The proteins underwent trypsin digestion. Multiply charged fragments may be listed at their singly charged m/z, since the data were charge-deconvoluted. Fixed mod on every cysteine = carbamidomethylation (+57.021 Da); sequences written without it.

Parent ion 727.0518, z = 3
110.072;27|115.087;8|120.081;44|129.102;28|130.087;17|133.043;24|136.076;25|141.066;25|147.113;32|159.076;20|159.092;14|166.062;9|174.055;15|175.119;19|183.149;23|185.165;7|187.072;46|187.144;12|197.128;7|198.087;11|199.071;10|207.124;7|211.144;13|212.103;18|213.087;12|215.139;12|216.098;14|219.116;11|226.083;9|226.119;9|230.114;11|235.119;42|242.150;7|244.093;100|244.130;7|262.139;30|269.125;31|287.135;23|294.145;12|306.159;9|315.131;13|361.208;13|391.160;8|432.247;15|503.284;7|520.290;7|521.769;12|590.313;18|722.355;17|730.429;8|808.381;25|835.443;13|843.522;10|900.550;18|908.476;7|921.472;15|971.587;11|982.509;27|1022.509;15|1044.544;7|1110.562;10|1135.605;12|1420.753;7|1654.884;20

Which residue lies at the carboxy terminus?
Lysine, i.e. K.

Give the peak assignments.
147.11  y1 +K
262.14  y2 +D
361.21  y3 +V
432.25  y4 +A
503.28  y5 +A
590.31  y6 +S
808.38  y7 +W[+31.9898]
921.47  y8 +L
1022.51  y9 +T
1135.61  y10 +L
1420.75  y13 +ATL
1654.88  y15 +PH
187.07  b2 +AD
244.09  b3 +G
315.13  b4 +A
1044.54  b11
129.10  y1-H2O
130.09  y1-NH3
244.13  y2-H2O
226.08  b3-H2O
159.08  a2
216.10  a3
287.14  a4
183.15  int. PL-CO
187.14  int. TL-CO
197.13  int. TL-H2O
207.12  int. PH-CO
211.14  int. PL
212.10  int. SAA-H2O
215.14  int. TL
226.12  int. GAP
230.11  int. SAA
235.12  int. PH
242.15  int. AAV
306.16  int. PHA
520.29  int. PHATL
110.07  imm(H)
159.09  imm(W)

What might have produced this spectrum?
ADGAPLPHATLLTLW[+31.9898]SAAVDK (prob. 0.90)

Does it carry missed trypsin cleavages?
Missed sites: 0.